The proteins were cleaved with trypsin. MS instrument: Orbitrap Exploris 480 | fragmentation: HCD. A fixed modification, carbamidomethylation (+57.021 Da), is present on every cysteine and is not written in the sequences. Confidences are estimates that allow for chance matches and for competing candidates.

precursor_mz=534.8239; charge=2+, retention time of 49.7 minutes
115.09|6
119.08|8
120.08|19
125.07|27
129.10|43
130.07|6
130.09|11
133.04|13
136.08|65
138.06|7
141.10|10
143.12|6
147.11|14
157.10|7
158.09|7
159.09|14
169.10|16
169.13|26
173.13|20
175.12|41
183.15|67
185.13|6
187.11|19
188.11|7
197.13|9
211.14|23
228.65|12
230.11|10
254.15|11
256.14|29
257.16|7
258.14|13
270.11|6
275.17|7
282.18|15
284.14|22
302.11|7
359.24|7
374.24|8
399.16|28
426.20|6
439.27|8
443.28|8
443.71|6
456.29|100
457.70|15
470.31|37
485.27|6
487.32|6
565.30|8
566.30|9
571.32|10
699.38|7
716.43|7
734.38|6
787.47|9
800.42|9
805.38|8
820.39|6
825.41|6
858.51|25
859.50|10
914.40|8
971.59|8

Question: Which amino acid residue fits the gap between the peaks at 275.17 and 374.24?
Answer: The observed gap, 99.07, agrees with the residue mass of valine (V), 99.07.

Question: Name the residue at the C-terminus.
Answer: Lysine, i.e. K.

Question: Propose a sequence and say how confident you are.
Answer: PLAATQLVQK [firm]

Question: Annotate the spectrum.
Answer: 129.10 y1-H2O | 130.09 y1-NH3 | 147.11 y1 | 183.15 a2 | 211.14 b2 | 257.16 y2-H2O | 258.14 y2-NH3 | 275.17 y2 | 282.18 b3 | 374.24 y3 | 487.32 y4 | 565.30 b6-NH3 | 716.43 y6 | 787.47 y7 | 858.51 y8 | 971.59 y9

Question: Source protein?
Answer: glutaryl-CoA dehydrogenase (ETF) (gcdH, Q1LJZ8), residues 287 to 296.

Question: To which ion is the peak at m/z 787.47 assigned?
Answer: It is y7 at m/z 787.47: the last 7 residues (ATQLVQK), charge 1+.

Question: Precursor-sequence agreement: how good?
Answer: Calculated m/z 534.8242 implies an error of -0.6 ppm.

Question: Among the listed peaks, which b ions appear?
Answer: b2 and b3.